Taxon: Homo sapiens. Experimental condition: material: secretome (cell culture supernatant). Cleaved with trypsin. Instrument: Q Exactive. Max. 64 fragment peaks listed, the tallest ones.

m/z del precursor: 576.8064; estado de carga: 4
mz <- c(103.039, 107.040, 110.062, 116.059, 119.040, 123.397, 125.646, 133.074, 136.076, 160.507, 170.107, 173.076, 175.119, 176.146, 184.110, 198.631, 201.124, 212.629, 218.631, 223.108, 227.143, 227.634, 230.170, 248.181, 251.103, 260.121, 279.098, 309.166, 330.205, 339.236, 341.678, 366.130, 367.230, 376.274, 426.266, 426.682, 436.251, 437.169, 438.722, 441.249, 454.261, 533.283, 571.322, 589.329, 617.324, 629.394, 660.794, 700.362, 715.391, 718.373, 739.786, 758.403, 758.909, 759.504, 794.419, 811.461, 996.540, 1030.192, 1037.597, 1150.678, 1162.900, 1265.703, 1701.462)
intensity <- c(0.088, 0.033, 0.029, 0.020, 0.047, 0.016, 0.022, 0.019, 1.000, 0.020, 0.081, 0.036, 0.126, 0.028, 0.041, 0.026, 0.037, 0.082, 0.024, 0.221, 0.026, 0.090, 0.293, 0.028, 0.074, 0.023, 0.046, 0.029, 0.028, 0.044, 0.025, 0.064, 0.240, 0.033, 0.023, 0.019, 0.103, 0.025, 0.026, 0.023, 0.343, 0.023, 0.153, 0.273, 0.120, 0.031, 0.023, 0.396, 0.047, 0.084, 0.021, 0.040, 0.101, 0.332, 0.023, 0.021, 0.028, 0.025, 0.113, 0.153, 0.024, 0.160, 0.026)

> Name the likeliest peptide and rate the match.
[+229.1629]-HSYTASYDIYDLNK[+229.1629]R
Estimated confidence: 0.99
Other possibilities: none

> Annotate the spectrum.
136.076 (immonium Y), 175.119 (y1+), 218.631 (b2-H2O++), 223.108 (int(SY-CO)), 227.634 (b2++), 230.170 (whole tag), 251.103 (int(SY)), 279.098 (int(YD)), 309.166 (b3++), 339.236 (a1+), 366.130 (int(SYD)), 367.230 (b1+), 426.266 (a2+), 436.251 (b2-H2O+), 437.169 (int(ASYD)), 438.722 (b6++), 454.261 (b2+), 589.329 (a3+), 617.324 (b3+), 629.394 (y3-NH3+), 700.362 (b4-H2O+), 718.373 (b4+), 758.403 (y10++), 759.504 (y4+), 1037.597 (y6+), 1150.678 (y7+), 1265.703 (y8+)

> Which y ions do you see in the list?
y1, y4, y6, y7, y8 and y10.

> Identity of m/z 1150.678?
m/z 1150.678 corresponds to y7+, i.e. the last 7 residues (IYDLNKR), charge 1+.

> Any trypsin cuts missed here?
Missed cleavages: 1; C-terminal to K14.

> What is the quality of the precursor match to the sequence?
Expected m/z 576.8061; deviation +0.6 ppm.